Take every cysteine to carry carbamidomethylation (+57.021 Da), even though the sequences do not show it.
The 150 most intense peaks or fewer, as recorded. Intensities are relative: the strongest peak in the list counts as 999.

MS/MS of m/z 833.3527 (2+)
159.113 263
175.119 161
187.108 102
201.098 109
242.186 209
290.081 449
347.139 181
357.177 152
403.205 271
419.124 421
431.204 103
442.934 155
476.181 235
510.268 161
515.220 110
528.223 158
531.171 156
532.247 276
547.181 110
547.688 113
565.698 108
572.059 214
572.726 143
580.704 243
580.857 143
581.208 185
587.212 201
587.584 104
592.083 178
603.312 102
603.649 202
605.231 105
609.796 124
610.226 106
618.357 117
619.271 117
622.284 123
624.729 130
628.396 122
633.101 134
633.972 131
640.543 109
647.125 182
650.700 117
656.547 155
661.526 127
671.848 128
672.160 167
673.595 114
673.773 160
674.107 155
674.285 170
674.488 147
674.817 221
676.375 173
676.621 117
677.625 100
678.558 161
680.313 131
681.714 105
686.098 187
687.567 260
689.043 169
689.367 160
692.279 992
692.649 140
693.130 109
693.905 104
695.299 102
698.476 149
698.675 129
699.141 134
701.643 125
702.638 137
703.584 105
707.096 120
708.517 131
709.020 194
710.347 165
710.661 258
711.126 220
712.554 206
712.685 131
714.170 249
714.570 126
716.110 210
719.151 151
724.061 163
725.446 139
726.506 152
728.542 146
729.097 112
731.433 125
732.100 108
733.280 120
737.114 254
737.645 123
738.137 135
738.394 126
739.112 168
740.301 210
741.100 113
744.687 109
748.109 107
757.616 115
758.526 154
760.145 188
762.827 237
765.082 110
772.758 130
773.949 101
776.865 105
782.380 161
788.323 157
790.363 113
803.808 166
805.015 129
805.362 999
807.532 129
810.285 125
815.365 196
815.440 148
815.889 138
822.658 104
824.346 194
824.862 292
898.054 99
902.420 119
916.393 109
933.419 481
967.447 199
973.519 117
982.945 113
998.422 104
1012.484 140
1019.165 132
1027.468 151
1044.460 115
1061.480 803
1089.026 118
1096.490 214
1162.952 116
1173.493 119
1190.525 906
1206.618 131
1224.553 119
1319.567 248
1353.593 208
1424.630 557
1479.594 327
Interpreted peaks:
  175.12 y1 +R
  403.21 y4 +GGN
  532.25 y5 +E
  692.28 y6 +C
  805.36 y7 +L
  933.42 y8 +Q
  1061.48 y9 +Q
  1190.53 y10 +E
  1319.57 y11 +E
  1479.59 y12 +C
  740.30 y12^2
  187.11 b2 +SV
  347.14 b3 +C
  476.18 b4 +E
  733.28 b6 +EQ
  515.22 y5-NH3
  916.39 y8-NH3
  1044.46 y9-NH3
  1173.49 y10-NH3
  587.21 b5-H2O
  159.11 a2
  824.35 precursor-H2O^2
  419.12 internal CEE
  547.18 internal CEEQ
Leading candidate: SVCEEQQLCEGGNR [99%]
Modifications: only the fixed ones | Chemical formula: C63H104N22O27S2 | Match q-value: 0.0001 | Source protein: Bradyzoite-formation deficient protein 1 (BFD1, S8GIB3) | Taxon: Toxoplasma gondii | Neutral mass: 1664.691 Da | Stretches of unproven order: S1-V2, G11-N13
Probably co-isolated: LKAEQEEQAEAYTR [z=2] - b2 242.19, y4 510.27, y6 710.35, y8 967.45, y9 1096.49, y10 1224.55, y11 1353.59, y12 1424.63

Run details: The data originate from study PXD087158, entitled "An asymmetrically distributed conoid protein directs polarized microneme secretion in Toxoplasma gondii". Sample origin: Toxoplasma gondii ME49. The sample: extract: streptavidin enrichment of biotinylated proteins, in-gel tryptic digest. Protein cleavage by trypsin.